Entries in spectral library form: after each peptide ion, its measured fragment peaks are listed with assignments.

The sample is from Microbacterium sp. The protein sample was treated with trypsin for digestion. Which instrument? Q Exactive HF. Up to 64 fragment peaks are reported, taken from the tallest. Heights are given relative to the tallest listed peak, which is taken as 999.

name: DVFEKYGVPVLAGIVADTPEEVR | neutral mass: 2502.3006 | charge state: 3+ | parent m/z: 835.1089
175.119 215 [y1], 183.150 27, 185.129 99 [LA internal], 185.165 81 [VL-CO internal]
187.107 311 [a2], 197.129 261 [VP internal], 213.160 39 [VL internal], 215.103 211 [b2]
217.081 27 [DT internal], 227.102 30 [PE internal], 240.133 46, 242.151 227 [LAG internal]
270.180 44 [GIV internal], 274.186 209 [y2], 277.119 110 [FE internal], 290.132 36
310.212 161 [PVL internal], 317.150 30, 325.185 29, 327.239 35
341.218 32 [VLAG internal], 356.146 37 [PEE internal], 362.172 85 [b3], 381.249 91 [PVLA internal]
403.228 86 [y3], 410.279 28, 438.271 123 [PVLAG internal], 448.255 270 [KYGV internal]
491.214 44 [b4], 518.265 32 [b9++], 523.361 33, 532.272 29 [y4]
552.356 27, 559.284 29 [b10-NH3++], 577.305 100, 612.304 34 [y5-NH3]
629.326 421 [y5], 644.374 90, 686.349 100, 724.370 94
730.374 741 [y6], 757.461 36, 782.380 33 [b6], 839.386 65 [b7]
845.400 612 [y7], 886.514 29, 898.426 112 [y8-H2O], 910.467 36 [a8]
916.438 999 [y8], 920.486 49, 938.463 473 [b8], 997.495 98 [y9-H2O]
1015.506 789 [y9], 1106.546 31, 1107.572 38, 1128.588 90 [y10]
1134.584 465 [b10], 1168.579 39 [y11-NH3], 1185.617 262 [y11], 1219.625 31
1247.660 42 [b11], 1256.660 127 [y12], 1375.728 274 [b13], 1376.722 299 [b13 13C]
Estimated confidence: 0.99

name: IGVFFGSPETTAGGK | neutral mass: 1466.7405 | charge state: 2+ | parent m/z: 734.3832
101.072 30, 115.087 26, 120.081 570 [Imm-F], 129.103 109 [y1-H2O]
136.076 261, 147.113 37 [y1], 157.097 22, 166.748 22
171.076 83, 171.112 262 [b2], 175.118 144, 187.144 544
189.086 25, 204.134 22 [y2], 215.139 398, 219.149 89
225.159 153, 233.165 24, 247.144 40, 259.145 26
261.155 123 [y3], 267.149 156, 270.181 282 [b3], 272.171 301
273.159 37, 288.203 340, 295.144 114, 298.176 24
304.166 142 [GVF internal], 305.186 29, 316.188 77, 318.181 35
332.190 61 [y4], 333.181 27, 334.140 87, 349.187 24
352.161 26, 367.198 83, 372.231 75, 385.209 85
389.255 79 [a4], 417.249 22 [b4], 423.242 25, 433.241 67 [y5]
451.238 37, 519.296 31, 530.260 39, 534.290 76 [y6]
605.323 28, 718.411 37, 760.384 361 [y8], 805.443 37
847.417 86 [y9], 884.477 24, 886.428 78 [y10-H2O], 902.492 999
903.507 22, 904.436 606 [y10], 1051.503 418 [y11], 1065.557 161
1152.582 140, 1180.562 25 [y12-H2O], 1198.576 274 [y12], 1253.635 214
Estimated confidence: 0.90